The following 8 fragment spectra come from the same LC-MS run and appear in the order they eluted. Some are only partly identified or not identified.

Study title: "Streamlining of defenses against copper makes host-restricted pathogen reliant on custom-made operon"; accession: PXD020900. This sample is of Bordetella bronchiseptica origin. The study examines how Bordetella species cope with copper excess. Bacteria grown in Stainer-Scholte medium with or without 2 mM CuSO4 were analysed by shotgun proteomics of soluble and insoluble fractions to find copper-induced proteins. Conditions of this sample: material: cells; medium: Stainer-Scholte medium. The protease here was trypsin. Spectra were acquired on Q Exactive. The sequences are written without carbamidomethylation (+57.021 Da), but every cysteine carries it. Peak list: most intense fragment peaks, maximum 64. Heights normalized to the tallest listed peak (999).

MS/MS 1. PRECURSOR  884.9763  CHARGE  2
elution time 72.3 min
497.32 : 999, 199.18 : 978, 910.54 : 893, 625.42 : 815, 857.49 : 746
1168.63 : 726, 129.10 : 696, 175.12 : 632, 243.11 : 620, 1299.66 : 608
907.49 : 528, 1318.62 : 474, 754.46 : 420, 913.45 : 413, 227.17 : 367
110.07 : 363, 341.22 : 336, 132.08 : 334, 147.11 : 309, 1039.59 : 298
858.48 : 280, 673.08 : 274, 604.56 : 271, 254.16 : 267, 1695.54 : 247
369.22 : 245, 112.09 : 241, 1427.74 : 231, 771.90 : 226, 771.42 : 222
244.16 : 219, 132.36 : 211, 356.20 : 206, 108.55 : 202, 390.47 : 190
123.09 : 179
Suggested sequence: ILNQMEEGVEKPRPK isolated at M+1
P(correct): 0.99
Modified residues: none
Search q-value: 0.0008
Protein match: Transcription termination/antitermination protein NusG (nusG, A0ABR4RGF2)
Measured neutral mass: 1767.938 Da (M+1 peak)
Fragment assignments: 112.09 -> Imm-R-NH3, 129.10 -> y1-H2O, 147.11 -> y1, 199.18 -> a2, 227.17 -> b2, 243.11 -> internal NQ, 244.16 -> y2, 254.16 -> internal PR, 341.22 -> b3, 497.32 -> y4, 625.42 -> y5, 754.46 -> y6, 910.54 -> y8, 1039.59 -> y9, 1168.63 -> y10, 1299.66 -> y11, 1427.74 -> y12

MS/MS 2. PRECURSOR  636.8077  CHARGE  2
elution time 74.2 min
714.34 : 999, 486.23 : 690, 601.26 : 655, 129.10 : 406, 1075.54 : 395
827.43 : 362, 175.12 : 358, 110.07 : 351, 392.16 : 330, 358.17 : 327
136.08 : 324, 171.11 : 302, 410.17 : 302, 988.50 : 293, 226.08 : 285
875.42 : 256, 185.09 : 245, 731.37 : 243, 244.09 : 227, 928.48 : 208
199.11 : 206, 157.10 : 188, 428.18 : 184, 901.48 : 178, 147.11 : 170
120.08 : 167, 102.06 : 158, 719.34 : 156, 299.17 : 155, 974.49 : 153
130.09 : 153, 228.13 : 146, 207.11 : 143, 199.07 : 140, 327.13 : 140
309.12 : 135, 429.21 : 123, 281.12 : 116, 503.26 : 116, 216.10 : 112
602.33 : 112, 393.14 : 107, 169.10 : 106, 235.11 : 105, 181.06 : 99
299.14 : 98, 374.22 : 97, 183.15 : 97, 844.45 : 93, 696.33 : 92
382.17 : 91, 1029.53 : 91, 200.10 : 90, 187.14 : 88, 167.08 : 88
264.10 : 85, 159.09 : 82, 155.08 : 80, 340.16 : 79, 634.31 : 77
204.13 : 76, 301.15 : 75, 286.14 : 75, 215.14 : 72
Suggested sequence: ENTTIIDGAGD[Dehydrated]GK
P(correct): 0.90
Modified residues: dehydration on D11
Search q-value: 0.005
Protein match: Chaperonin GroEL (groEL, Q7WNS4)
Measured neutral mass: 1271.601 Da
Fragment assignments: 102.06 -> a1, 129.10 -> y1-H2O, 130.09 -> y1-NH3, 147.11 -> y1, 187.14 -> internal TI-CO, 204.13 -> y2, 215.14 -> internal TI, 216.10 -> a2, 226.08 -> b2-H2O, 235.11 -> y6-NH3(2+), 244.09 -> b2, 286.14 -> internal IDG, 301.15 -> y3, 327.13 -> b3-H2O, 340.16 -> y4-H2O, 358.17 -> y4, 428.18 -> b4-H2O, 429.21 -> y5, 486.23 -> y6, 601.26 -> y7, 696.33 -> y8-H2O, 714.34 -> y8, 827.43 -> y9, 928.48 -> y10, 1029.53 -> y11

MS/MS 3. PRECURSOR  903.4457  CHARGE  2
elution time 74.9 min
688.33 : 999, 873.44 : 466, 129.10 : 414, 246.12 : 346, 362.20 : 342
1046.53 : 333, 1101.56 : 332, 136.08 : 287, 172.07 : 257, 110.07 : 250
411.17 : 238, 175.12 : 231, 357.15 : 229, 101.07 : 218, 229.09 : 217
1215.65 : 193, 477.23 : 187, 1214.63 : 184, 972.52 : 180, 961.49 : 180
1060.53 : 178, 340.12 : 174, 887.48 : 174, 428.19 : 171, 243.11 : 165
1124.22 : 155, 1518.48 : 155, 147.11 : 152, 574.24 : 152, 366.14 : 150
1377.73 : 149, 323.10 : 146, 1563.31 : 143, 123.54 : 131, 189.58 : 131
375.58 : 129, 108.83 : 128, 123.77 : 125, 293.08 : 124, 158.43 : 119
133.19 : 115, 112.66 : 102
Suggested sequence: NGGQAYLEVGKPNN[Deamidated]GGTK isolated at M+1
P(correct): 0.70
Close rivals: another sequence or form (confidence 0.30)
Measured neutral mass: 1804.877 Da (M+1 peak)
Fragment assignments: 101.07 -> Imm-Q, 129.10 -> y1-H2O, 136.08 -> Imm-Y, 147.11 -> y1, 172.07 -> b2, 229.09 -> b3, 243.11 -> internal GGQ, 340.12 -> b4-NH3, 357.15 -> b4, 362.20 -> y4, 411.17 -> b5-NH3, 428.19 -> b5, 477.23 -> y5, 574.24 -> y6-NH3, 688.33 -> y7, 873.44 -> y9, 972.52 -> y10, 1101.56 -> y11, 1214.63 -> b12

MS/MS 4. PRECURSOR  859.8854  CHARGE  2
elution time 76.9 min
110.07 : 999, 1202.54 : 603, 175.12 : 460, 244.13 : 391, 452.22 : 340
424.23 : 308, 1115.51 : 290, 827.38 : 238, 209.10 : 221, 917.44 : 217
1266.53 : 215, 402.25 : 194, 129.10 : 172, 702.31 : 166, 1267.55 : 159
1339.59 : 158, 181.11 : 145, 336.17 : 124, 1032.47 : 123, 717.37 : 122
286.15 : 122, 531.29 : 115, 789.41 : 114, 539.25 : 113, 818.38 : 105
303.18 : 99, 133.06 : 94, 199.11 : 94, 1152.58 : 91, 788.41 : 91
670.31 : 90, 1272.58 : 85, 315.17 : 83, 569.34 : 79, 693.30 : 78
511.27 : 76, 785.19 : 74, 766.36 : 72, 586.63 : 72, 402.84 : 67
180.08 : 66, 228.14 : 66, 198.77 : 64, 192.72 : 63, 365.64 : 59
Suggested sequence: SGVAHSM[Oxidation]DEAWEVQR isolated at M+1
P(correct): 0.99
Modified residues: oxidation on M7
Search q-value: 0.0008
Protein match: Carbamoyl phosphate synthase large chain (carB, A0ABR4R870)
Measured neutral mass: 1717.756 Da (M+1 peak)
Fragment assignments: 110.07 -> Imm-H, 175.12 -> y1, 181.11 -> internal AH-CO, 209.10 -> internal AH, 228.14 -> internal VQ, 244.13 -> b3, 286.15 -> y2-NH3, 303.18 -> y2, 315.17 -> b4, 402.25 -> y3, 424.23 -> a5, 452.22 -> b5, 511.27 -> a6, 531.29 -> y4, 539.25 -> b6, 670.31 -> y11-CH4SO(2+), 693.30 -> y11-H2O(2+), 702.31 -> y11(2+), 717.37 -> y5, 788.41 -> y6, 789.41 -> y6 iso1, 827.38 -> prec-CH4SO(2+), 917.44 -> y7, 1032.47 -> y8, 1115.51 -> y9-CH4SO, 1202.54 -> y10-CH4SO, 1266.53 -> y10

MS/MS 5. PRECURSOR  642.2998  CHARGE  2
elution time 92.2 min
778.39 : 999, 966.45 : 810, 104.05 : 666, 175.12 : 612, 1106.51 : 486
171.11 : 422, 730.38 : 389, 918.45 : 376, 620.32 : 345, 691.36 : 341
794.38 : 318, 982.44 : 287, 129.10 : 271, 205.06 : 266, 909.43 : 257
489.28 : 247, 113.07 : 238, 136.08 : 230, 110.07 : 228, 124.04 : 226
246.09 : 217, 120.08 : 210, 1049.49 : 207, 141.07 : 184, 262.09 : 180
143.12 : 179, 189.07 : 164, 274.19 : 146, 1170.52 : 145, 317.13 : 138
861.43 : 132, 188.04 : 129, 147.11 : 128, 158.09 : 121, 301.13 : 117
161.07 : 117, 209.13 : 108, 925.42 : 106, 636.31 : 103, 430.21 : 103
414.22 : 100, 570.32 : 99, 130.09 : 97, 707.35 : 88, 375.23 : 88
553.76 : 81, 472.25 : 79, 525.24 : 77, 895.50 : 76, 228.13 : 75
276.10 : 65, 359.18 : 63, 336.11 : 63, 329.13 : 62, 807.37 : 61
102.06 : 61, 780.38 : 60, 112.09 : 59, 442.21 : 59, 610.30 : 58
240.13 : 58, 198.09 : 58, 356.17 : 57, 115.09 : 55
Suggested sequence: IGMGM[Oxidation]SAMNTVR
P(correct): 0.80
Close rivals: IGM[Oxidation]GMSAMNTVR (confidence 0.15)
The site of the modification is ambiguous.
Protein match: N-acetyltransferase YedL (L490_3623, A0ABR4RMM7)
Measured neutral mass: 1282.585 Da
Fragment assignments, taking the likeliest candidate: 104.05 -> Imm-M, 112.09 -> Imm-R-NH3, 143.12 -> a2, 158.09 -> y1-NH3, 171.11 -> b2, 175.12 -> y1, 246.09 -> internal GMG, 274.19 -> y2, 317.13 -> internal AMN, 336.11 -> internal MGM[Oxidation], 359.18 -> b4, 375.23 -> y3, 442.21 -> b5-CH4SO, 472.25 -> y4-NH3, 489.28 -> y4, 610.30 -> prec-CH4SO(2+), 620.32 -> y5, 691.36 -> y6, 778.39 -> y7, 861.43 -> y8-CH4SO, 918.45 -> y9-CH4SO, 925.42 -> y8, 982.44 -> y9, 1049.49 -> y10-CH4SO, 1106.51 -> y11-CH4SO, 1170.52 -> y11

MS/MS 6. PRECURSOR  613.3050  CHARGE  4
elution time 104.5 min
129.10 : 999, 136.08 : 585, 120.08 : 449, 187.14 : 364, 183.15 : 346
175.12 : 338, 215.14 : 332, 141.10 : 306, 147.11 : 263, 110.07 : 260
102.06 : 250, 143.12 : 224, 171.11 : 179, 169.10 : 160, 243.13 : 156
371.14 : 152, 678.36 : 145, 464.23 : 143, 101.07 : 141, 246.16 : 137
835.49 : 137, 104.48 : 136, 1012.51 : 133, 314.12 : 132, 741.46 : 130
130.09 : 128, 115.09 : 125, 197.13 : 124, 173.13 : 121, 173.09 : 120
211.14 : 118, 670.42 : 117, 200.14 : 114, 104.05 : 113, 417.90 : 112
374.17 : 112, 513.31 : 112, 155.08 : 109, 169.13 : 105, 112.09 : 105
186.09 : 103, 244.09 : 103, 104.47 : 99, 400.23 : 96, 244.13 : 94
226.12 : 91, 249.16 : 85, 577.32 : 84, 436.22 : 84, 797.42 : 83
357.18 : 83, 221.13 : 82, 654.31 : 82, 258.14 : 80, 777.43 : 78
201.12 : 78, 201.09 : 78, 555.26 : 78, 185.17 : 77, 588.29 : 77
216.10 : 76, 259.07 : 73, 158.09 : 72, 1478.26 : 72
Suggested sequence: APIENEANN[Deamidated]GLKNDKYTLAM[Oxidation]AR
P(correct): 0.60
Close rivals: APIENEAN[Deamidated]NGLKNDKYTLAM[Oxidation]AR (confidence 0.15); APIENEANNGLKN[Deamidated]DKYTLAM[Oxidation]AR (confidence 0.10); another sequence or form (confidence 0.15)
Protein match: Peptidyl-prolyl cis-trans isomerase (L490_1506, A0ABR4RAL3)
Measured neutral mass: 2449.191 Da
Fragment assignments, taking the likeliest candidate: 102.06 -> Imm-E, 104.05 -> Imm-M, 112.09 -> Imm-R-NH3, 136.08 -> Imm-Y, 141.10 -> a2, 158.09 -> y1-NH3, 169.10 -> b2, 175.12 -> y1, 246.16 -> y2, 357.18 -> internal IEN, 400.23 -> y4-CH4SO, 464.23 -> y4, 513.31 -> y5-CH4SO, 577.32 -> y5, 654.31 -> b6, 678.36 -> y6, 777.43 -> y7-CH4SO, 797.42 -> y14-H2O(2+)

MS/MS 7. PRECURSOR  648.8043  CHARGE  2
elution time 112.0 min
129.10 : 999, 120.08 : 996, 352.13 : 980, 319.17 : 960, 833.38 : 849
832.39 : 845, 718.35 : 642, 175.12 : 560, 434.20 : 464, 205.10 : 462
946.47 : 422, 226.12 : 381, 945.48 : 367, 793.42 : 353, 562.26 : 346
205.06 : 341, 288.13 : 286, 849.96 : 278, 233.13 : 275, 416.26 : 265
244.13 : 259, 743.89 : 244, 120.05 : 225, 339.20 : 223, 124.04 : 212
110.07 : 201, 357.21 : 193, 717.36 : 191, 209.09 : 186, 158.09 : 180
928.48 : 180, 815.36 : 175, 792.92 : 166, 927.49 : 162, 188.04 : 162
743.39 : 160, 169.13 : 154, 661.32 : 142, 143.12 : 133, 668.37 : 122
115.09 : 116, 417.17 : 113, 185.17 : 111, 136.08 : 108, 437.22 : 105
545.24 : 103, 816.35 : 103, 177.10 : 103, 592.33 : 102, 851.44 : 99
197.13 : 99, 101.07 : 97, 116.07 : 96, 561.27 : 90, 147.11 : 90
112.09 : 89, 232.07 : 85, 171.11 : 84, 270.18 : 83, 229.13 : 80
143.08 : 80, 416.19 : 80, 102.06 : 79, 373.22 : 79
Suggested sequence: FGM[Oxidation]INGVQN[Deamidated]GSR
P(correct): 0.99
Modified residues: oxidation on M3 and deamidation on N9
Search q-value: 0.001
Protein match: N-acetyltransferase YedL (L490_3623, A0ABR4RMM7)
Measured neutral mass: 1295.594 Da
Fragment assignments: 101.07 -> Imm-Q, 112.09 -> Imm-R-NH3, 120.08 -> Imm-F, 158.09 -> y1-NH3, 175.12 -> y1, 177.10 -> a2, 205.06 -> internal GM[Oxidation], 205.10 -> b2, 288.13 -> b3-CH4SO, 319.17 -> y3, 352.13 -> b3, 416.19 -> y4-H2O, 417.17 -> y4-NH3, 434.20 -> y4, 545.24 -> y5-NH3, 562.26 -> y5, 661.32 -> y6, 718.35 -> y7, 815.36 -> y8-NH3, 832.39 -> y8, 945.48 -> y9

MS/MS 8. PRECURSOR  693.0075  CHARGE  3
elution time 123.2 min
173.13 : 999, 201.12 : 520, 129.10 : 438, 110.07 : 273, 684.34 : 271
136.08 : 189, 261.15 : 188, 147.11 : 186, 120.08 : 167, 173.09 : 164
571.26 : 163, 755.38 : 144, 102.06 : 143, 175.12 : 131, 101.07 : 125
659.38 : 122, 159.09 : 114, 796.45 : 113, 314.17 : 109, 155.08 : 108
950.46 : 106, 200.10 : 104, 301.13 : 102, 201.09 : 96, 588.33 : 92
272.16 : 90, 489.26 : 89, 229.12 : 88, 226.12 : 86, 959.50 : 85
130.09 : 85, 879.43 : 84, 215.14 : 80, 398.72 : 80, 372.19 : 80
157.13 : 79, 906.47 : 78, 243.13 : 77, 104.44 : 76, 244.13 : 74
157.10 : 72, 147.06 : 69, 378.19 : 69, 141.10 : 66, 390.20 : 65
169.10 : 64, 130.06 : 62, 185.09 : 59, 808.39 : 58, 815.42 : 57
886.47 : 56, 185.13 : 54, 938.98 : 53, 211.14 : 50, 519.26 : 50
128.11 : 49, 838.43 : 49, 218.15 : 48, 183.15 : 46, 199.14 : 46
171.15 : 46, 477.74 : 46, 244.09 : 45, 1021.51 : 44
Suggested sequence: HYQAALAQATAAATNDM[Oxidation]IAK isolated at M+1
P(correct): 0.85
Close rivals: HYQAALAQ[Deamidated]ATAAATNDM[Oxidation]IAK (confidence 0.10)
Deamidation and a 13C precursor both add about 1 Da.
Modified residues: oxidation on M17
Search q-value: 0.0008
Protein match: Periplasmic solute-binding protein (smoM, A0A0H3LLC8)
Measured neutral mass: 2076.001 Da (M+1 peak)
Fragment assignments, taking the likeliest candidate: 101.07 -> Imm-Q, 110.07 -> Imm-H, 129.10 -> y1-H2O, 130.09 -> y1-NH3, 136.08 -> Imm-Y, 147.11 -> y1, 201.12 -> y2-NH3, 218.15 -> y2, 226.12 -> internal ATA-H2O, 244.13 -> internal ATA, 301.13 -> b2, 372.19 -> internal AQAT, 378.19 -> b7(2+), 477.74 -> b9(2+), 519.26 -> b10-H2O(2+), 571.26 -> b5, 684.34 -> b6, 755.38 -> b7, 808.39 -> y7, 815.42 -> y8-CH4SO, 879.43 -> y8, 886.47 -> y9-CH4SO, 950.46 -> y9